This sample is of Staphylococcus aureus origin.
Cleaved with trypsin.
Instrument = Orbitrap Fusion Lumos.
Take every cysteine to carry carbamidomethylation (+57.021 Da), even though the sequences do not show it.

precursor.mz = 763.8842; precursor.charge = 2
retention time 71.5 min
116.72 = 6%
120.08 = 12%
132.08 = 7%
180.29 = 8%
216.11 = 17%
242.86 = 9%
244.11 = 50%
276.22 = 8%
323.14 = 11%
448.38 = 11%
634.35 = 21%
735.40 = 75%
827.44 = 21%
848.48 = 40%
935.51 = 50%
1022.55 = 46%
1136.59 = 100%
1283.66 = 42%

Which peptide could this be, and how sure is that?
  GWFNSSITTSVATR: high

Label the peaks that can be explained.
120.08  Imm-F
216.11  a2
244.11  b2
634.35  y6
735.40  y7
848.48  y8
935.51  y9
1022.55  y10
1136.59  y11
1283.66  y12